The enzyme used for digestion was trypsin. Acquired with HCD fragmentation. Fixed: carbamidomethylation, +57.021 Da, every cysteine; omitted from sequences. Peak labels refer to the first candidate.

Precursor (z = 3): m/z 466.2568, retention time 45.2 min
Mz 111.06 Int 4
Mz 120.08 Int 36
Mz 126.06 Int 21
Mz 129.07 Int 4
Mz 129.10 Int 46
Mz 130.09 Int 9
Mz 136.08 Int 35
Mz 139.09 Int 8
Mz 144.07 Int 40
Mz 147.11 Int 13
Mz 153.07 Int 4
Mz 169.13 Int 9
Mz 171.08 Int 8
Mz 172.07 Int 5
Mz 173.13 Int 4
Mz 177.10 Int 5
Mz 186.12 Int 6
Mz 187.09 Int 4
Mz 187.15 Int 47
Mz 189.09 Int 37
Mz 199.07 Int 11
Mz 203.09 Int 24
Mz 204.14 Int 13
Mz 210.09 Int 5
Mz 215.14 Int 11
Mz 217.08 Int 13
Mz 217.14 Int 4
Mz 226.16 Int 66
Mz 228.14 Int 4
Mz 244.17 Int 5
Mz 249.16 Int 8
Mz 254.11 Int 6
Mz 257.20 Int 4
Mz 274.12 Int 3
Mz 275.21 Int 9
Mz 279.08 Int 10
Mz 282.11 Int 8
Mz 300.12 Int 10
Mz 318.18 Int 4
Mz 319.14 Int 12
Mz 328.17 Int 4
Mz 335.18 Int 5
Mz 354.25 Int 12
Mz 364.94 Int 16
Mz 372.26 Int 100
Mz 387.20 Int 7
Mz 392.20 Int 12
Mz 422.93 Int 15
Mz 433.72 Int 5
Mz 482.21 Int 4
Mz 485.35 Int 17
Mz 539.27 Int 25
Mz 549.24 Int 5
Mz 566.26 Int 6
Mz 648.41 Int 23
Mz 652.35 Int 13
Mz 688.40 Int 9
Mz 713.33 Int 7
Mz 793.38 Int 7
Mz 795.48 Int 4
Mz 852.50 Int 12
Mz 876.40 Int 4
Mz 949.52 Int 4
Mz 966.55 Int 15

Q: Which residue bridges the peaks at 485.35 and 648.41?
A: The observed gap, 163.06, agrees with the residue mass of tyrosine (Y), 163.06.

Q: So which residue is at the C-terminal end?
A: Lysine, written K.

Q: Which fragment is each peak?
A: 120.08 = immonium F; 129.10 = y1-H2O+; 130.09 = y1-NH3+; 136.08 = immonium Y; 147.11 = y1+; 189.09 = a2+; 199.07 = b2-H2O+; 217.08 = b2+; 257.20 = y2-H2O+; 275.21 = y2+; 300.12 = b3-H2O+; 319.14 = internal NGF; 354.25 = y3-H2O+; 372.26 = y3+; 482.21 = internal NGFY; 485.35 = y4+; 648.41 = y5+; 795.48 = y6+; 852.50 = y7+; 949.52 = y8-NH3+; 966.55 = y8+

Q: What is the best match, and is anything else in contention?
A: DTTLNGFYIPKK
P(correct): 0.99

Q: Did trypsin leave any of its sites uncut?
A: n = 1; after K11.

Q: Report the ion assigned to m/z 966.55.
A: The peak at m/z 966.55 belongs to y8+, i.e. the last 8 residues (NGFYIPKK), charge 1+.

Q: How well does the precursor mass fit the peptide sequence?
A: Theory gives m/z 466.2539; the error is then +6.3 ppm.

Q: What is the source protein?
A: Cytochrome P450 1A2 (CYP1A2, P05177), residues 393 to 404.